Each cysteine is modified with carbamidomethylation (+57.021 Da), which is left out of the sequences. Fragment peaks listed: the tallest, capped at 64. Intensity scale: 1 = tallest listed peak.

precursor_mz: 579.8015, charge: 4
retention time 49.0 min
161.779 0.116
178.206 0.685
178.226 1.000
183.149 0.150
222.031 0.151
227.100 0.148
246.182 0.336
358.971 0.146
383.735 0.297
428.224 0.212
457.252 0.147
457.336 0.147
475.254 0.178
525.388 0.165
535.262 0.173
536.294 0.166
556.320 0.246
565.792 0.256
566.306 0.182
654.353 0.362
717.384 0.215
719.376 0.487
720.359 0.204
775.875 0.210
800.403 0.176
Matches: {"RSPSKPLPEVTDEYK(+114.04)NDVK": 0.90}
PTMs: a diglycine remnant of ubiquitin on K15
Chemical formula: C100H162N28O35
Precursor error: +0.5 ppm
Cleavages seen: 7 of 18
Protein: Lupus La protein (SSB, P05455)
Location: 91-109
Order not shown by the fragments: R1-S4, P6-L7, P8-D12, E13-Y14, N16-D17, V18-K19
Ion assignments:
b12²⁺: 654.353
y2: 246.182
b7²⁺: 383.735
b5: 556.320
y5: 717.384
b4: 428.224
y12²⁺: 775.875
y4: 475.254
b14²⁺: 800.403

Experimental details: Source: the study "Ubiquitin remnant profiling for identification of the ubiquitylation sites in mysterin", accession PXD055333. The sample was obtained from Homo sapiens. Sample conditions: strain: HEK293T; material: cells; genotype: mysterin wild type overexpression; extract: K-ε-GG ubiquitin remnant peptide enrichment. Proteins were subjected to digestion with trypsin. Instrument: Orbitrap Fusion Lumos (fragmentation by HCD).